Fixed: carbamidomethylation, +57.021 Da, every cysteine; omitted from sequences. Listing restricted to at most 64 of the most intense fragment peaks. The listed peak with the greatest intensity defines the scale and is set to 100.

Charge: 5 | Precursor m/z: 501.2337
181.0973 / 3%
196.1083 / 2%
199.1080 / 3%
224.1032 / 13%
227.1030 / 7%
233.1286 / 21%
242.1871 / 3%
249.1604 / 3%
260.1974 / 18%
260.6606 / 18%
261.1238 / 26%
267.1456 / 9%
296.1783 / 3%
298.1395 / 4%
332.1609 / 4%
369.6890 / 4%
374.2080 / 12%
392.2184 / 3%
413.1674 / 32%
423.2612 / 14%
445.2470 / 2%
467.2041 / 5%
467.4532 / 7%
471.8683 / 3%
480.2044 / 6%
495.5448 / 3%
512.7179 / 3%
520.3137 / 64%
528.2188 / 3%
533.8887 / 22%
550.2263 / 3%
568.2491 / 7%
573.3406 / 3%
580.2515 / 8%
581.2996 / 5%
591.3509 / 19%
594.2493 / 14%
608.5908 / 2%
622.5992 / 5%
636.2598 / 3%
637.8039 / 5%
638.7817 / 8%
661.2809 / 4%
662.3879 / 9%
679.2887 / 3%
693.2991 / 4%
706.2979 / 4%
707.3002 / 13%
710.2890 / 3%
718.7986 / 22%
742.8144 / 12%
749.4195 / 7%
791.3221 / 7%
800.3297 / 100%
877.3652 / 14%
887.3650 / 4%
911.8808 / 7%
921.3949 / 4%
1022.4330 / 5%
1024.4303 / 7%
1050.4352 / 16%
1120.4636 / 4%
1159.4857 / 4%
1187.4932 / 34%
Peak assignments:
260.1974 → y2
423.2612 → y3
520.3137 → y4
260.6606 → y4++
591.3509 → y5
296.1783 → y5++
662.3879 → y6
749.4195 → y7
480.2044 → b3
706.2979 → b5
921.3949 → b7
1050.4352 → b8
1187.4932 → b9
594.2493 → b9++
707.3002 → b11++
471.8683 → b11+++
742.8144 → b12++
495.5448 → b12+++
800.3297 → b13++
533.8887 → b13+++
877.3652 → b15++
242.1871 → y2-H2O
791.3221 → b13-H2O++
911.8808 → b16-H2O++
1022.4330 → a8
1159.4857 → a9
199.1080 → PE-CO internal
227.1030 → PE internal
233.1286 → PY-CO internal
261.1238 → PY internal
298.1395 → PEA internal
332.1609 → APY internal
374.2080 → PYL internal
413.1674 → PEAD internal
445.2470 → APYL internal
Proposed sequence: YCRPESQEHPEADPGSAAPYLK
Estimated confidence: confident
Next best: nothing close
PTMs: only the fixed ones
Elemental formula: C108H160N30O37S
From protein: Signal transducer and activator of transcription 3 (STAT3, P40763)
Taxon: Homo sapiens
Precursor neutral mass: 2501.132 Da

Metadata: The sample was taken from Homo sapiens. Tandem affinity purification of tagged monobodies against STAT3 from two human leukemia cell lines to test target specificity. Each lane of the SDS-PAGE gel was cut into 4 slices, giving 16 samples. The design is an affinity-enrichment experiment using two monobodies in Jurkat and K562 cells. Acquired on Q Exactive.